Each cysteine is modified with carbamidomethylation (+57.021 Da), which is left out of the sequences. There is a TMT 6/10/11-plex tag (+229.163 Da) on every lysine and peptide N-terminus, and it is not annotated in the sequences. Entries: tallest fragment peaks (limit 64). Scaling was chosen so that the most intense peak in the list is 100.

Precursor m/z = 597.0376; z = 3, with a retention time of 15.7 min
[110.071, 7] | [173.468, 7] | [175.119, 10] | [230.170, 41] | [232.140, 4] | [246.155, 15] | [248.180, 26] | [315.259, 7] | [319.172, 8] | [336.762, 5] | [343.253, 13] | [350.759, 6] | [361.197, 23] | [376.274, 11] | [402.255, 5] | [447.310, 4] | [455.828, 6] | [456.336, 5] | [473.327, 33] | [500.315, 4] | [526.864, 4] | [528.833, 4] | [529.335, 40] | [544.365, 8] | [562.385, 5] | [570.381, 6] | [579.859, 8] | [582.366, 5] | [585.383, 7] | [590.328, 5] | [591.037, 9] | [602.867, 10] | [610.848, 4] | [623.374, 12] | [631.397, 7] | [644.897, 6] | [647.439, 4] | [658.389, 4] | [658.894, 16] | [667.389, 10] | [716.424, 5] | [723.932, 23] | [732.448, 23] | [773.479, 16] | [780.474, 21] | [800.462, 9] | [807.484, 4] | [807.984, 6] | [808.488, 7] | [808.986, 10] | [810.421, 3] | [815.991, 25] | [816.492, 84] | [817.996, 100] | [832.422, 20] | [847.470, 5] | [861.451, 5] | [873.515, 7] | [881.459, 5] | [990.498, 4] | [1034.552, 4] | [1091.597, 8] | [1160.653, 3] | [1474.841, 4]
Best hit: LIEKDTSAPK (0.99)
Modifications: only the fixed ones
Theoretical neutral mass: 1788.0965 Da
Intensity explained: 36%
Cleavages seen: 9 of 9
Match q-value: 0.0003
Protein: Importin N-terminal domain-containing protein (CTHT_0061850, G0SFF4)
Residues: 551-560
Organism: Chaetomium thermophilum
Peak identities:
[110.071, 7] = n/a | [173.468, 7] = n/a | [175.119, 10] = n/a | [230.170, 41] = tag ion | [232.140, 4] = n/a | [246.155, 15] = n/a | [248.180, 26] = n/a | [315.259, 7] = a1 | [319.172, 8] = n/a | [336.762, 5] = n/a | [343.253, 13] = b1 | [350.759, 6] = n/a | [361.197, 23] = n/a | [376.274, 11] = y1 | [402.255, 5] = n/a | [447.310, 4] = n/a | [455.828, 6] = n/a | [456.336, 5] = b2 | [473.327, 33] = y2 | [500.315, 4] = n/a | [526.864, 4] = n/a | [528.833, 4] = n/a | [529.335, 40] = b5^2 | [544.365, 8] = y3 | [562.385, 5] = n/a | [570.381, 6] = n/a | [579.859, 8] = b6^2 | [582.366, 5] = n/a | [585.383, 7] = b3 | [590.328, 5] = n/a | [591.037, 9] = precursor-H2O^3 | [602.867, 10] = y7^2 | [610.848, 4] = n/a | [623.374, 12] = b7^2 | [631.397, 7] = y4 | [644.897, 6] = n/a | [647.439, 4] = n/a | [658.389, 4] = y8-H2O^2 | [658.894, 16] = b8^2 | [667.389, 10] = y8^2 | [716.424, 5] = n/a | [723.932, 23] = y9^2 | [732.448, 23] = y5 | [773.479, 16] = n/a | [780.474, 21] = n/a | [800.462, 9] = n/a | [807.484, 4] = n/a | [807.984, 6] = n/a | [808.488, 7] = n/a | [808.986, 10] = n/a | [810.421, 3] = n/a | [815.991, 25] = n/a | [816.492, 84] = n/a | [817.996, 100] = n/a | [832.422, 20] = n/a | [847.470, 5] = y6 | [861.451, 5] = n/a | [873.515, 7] = n/a | [881.459, 5] = n/a | [990.498, 4] = n/a | [1034.552, 4] = n/a | [1091.597, 8] = n/a | [1160.653, 3] = n/a | [1474.841, 4] = n/a

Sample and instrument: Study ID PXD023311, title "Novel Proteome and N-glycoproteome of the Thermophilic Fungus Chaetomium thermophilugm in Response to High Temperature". organism=Thermochaetoides thermophila. The sample: strain: CGMCC 3.17990; material: mycelium; medium: CCM medium; time: 3 days growth; temperature: 30, 50 and 55 °C mixed in one TMT set; fraction: 7. The peptides result from digestion with trypsin. The fragmentation method was HCD, and the measurements were made on Q Exactive Plus.